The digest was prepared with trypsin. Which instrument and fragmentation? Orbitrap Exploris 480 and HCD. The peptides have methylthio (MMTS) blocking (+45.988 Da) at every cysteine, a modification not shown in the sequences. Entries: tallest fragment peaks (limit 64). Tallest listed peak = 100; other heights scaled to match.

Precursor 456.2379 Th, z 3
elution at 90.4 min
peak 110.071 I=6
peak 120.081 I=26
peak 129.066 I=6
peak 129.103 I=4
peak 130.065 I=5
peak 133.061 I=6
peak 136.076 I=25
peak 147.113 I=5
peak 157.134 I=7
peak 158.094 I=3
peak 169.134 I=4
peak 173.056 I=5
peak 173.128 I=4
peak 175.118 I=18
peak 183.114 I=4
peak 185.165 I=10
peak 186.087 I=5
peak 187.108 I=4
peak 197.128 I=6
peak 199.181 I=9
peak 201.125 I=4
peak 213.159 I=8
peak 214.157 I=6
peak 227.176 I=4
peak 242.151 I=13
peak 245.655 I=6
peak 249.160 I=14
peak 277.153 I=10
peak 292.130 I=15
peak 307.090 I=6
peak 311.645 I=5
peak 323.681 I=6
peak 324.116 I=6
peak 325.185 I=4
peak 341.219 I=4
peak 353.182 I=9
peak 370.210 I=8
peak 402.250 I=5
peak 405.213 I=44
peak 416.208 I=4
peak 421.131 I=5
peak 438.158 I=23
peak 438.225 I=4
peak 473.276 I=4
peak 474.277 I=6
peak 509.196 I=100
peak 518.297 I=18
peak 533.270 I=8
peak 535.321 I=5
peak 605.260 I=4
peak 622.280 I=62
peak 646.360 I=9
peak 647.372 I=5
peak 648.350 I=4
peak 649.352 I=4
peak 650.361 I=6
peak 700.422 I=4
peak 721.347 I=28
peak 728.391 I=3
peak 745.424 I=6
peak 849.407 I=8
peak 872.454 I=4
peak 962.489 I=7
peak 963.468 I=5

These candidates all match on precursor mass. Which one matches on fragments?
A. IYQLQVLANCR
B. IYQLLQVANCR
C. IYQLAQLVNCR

Answer: A
Ion matches (b and y): 14 for A, 9 for B and 8 for C.

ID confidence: 0.99
Matched peaks: y1+ at 175.118; y2+ at 324.116; y3+ at 438.158; y4+ at 509.196; y5+ at 622.280; y5++ at 311.645; y6+ at 721.347; y7+ at 849.407; y8+ at 962.489; b2+ at 277.153; b3+ at 405.213; b4+ at 518.297; b5+ at 646.360; b6+ at 745.424; y1-NH3+ at 158.094; y2-NH3+ at 307.090; y3-NH3+ at 421.131; b6-NH3+ at 728.391; a2+ at 249.160; internal-VL-CO at 185.165; internal-AN at 186.087; internal-VL at 213.159; internal-QL-CO at 214.157; internal-QL at 242.151; internal-YQ at 292.130; internal-LQV at 341.219; internal-QLQ at 370.210; internal-YQLQ at 533.270; Y immonium at 136.076